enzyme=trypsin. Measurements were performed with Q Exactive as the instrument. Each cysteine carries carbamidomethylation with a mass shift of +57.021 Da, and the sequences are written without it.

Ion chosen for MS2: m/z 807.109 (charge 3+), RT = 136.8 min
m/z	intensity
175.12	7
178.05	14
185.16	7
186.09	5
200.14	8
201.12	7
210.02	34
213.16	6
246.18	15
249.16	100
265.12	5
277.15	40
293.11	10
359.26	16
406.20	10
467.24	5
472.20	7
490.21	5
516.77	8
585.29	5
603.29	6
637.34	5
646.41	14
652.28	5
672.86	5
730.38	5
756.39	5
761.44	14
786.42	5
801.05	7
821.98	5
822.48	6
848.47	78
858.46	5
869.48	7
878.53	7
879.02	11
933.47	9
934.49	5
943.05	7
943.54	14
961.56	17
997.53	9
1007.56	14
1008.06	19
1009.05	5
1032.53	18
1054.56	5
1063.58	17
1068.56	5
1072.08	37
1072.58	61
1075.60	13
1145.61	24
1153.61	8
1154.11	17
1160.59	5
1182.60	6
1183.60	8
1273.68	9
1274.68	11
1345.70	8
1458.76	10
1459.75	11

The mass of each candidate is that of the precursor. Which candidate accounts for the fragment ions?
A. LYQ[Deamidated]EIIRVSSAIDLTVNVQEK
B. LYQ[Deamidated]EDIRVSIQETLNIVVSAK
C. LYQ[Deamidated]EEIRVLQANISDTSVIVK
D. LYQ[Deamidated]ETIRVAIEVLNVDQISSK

C, which is LYQ[Deamidated]EEIRVLQANISDTSVIVK.

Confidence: high
Peak identities:
m/z 246.18: y2
m/z 359.26: y3
m/z 646.41: y6
m/z 761.44: y7
m/z 848.47: y8
m/z 961.56: y9
m/z 1075.60: y10
m/z 1274.68: y12
m/z 821.98: y15^2+
m/z 878.53: y16^2+
m/z 943.05: y17^2+
m/z 1007.56: y18^2+
m/z 1072.08: y19^2+
m/z 1153.61: y20^2+
m/z 277.15: b2
m/z 406.20: b3
m/z 933.47: b7
m/z 467.24: b7^2+
m/z 1032.53: b8
m/z 516.77: b8^2+
m/z 1145.61: b9
m/z 1273.68: b10
m/z 637.34: b10^2+
m/z 672.86: b11^2+
m/z 1458.76: b12
m/z 786.42: b13^2+
m/z 943.54: y9-H2O
m/z 1063.58: y19-NH3^2+
m/z 249.16: a2
m/z 185.16: internal VL-CO
m/z 186.09: internal AN
m/z 201.12: internal IS
m/z 213.16: internal VL
m/z 265.12: internal YQ[Deamidated]-CO
m/z 293.11: internal YQ[Deamidated]
m/z 822.48: y15^2+ isotope
m/z 1008.06: y18^2+ isotope
m/z 1072.58: y19^2+ isotope
m/z 1154.11: y20^2+ isotope
m/z 1459.75: b12 isotope